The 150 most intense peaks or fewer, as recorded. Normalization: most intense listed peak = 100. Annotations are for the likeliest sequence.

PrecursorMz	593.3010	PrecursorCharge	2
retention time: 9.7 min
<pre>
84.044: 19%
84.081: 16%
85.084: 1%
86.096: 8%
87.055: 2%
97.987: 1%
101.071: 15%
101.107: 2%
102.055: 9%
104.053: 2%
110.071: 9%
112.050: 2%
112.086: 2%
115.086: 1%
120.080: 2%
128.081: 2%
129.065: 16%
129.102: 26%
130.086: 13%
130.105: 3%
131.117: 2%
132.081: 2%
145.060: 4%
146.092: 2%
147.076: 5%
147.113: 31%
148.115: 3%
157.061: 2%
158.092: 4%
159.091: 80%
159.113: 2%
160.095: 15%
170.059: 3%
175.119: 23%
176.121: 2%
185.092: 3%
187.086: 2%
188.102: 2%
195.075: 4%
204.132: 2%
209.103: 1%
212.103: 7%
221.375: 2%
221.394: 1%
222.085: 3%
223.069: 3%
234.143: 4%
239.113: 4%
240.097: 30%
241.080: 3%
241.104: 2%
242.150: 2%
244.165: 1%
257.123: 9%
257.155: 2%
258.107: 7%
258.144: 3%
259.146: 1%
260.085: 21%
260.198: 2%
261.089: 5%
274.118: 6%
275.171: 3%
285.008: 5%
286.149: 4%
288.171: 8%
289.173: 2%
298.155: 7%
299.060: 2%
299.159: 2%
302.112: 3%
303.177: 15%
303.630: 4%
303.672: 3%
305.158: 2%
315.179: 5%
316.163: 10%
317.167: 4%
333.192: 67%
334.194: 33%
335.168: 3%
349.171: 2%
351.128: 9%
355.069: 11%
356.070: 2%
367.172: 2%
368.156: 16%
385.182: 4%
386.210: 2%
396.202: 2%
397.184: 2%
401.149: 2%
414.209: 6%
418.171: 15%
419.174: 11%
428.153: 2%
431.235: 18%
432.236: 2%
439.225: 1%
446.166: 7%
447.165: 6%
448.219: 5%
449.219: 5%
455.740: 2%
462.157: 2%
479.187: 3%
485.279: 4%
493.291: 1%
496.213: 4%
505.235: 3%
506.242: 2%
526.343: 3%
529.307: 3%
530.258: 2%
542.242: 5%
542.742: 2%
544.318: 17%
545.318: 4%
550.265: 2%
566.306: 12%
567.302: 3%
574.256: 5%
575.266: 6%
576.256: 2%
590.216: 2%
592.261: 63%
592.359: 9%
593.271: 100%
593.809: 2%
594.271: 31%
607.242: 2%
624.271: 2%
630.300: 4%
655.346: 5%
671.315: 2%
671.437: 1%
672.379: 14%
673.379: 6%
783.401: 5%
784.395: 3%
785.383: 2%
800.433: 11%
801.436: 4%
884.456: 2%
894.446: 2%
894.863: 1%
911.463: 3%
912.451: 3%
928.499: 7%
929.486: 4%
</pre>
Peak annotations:
y1: 175.119
y2: 303.177
y3: 431.235
y4: 544.318
y5: 672.379
y6: 800.433
y7: 928.499
b2: 258.107
y1-NH3: 158.092
y2-NH3: 286.149
y3-NH3: 414.209
y5-NH3: 655.346
y6-NH3: 783.401
y7-NH3: 911.463
b2-H2O: 240.097
b2-NH3: 241.080
b3-H2O: 368.156
b4-H2O: 496.213
b5-H2O: 624.271
a1: 102.055
QQQ internal: 385.182
imm(E-H2O): 84.044
imm(L/I): 86.096
imm(Q): 101.071
imm(R-NH3): 112.086
y1 iso1: 176.121
y3 iso1: 432.236
y4 iso1: 545.318
y5 iso1: 673.379
y6 iso1: 801.436
Call: EQQQQLQQR
ID confidence: 99%
Other possibilities: none in contention
Calculated monoisotopic mass: 1184.5898 Da; Intensity explained: 23%; Species: Homo sapiens; Stretches of unproven order: E1-Q2

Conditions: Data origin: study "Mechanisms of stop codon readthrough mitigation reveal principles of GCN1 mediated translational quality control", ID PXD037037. Species in the dataset: Caenorhabditis elegans and Homo sapiens. The protease here was trypsin. The instrument was Q Exactive HF, and the fragmentation method was HCD.